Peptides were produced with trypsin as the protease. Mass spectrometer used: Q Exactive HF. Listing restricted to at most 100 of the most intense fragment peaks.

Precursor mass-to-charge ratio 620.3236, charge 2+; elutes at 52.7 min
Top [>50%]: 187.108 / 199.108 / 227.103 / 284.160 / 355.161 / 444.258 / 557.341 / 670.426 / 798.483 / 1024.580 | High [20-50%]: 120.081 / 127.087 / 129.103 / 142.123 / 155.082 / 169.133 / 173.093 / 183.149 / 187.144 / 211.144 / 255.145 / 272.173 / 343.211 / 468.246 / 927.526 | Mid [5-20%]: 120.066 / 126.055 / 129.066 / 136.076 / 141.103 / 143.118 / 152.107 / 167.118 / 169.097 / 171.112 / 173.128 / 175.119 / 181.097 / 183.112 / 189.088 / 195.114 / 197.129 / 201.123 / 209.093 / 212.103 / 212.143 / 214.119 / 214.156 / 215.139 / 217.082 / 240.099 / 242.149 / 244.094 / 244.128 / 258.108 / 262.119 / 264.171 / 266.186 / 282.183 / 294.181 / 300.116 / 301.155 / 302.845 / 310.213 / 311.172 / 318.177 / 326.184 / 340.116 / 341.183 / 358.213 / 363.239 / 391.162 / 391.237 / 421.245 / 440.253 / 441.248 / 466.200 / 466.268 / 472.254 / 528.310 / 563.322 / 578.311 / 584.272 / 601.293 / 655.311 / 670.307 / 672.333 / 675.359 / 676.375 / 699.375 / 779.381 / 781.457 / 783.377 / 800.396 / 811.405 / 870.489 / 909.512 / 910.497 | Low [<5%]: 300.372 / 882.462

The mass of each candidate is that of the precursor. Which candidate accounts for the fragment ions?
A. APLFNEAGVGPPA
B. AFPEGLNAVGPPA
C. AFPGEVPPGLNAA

A (APLFNEAGVGPPA). Series b and y, matched ions: 9 for A, 5 for B and 1 for C.

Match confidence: 99%
Labelled peaks:
imm F 120.081
a2 141.103
b2 169.097
y2 187.108
b3-H2O 264.171
b3 282.183
y3 284.160
y4 341.183
y5 440.253
b6-NH3 655.311
b6 672.333
b8-NH3 783.377
b8 800.396
y9 811.405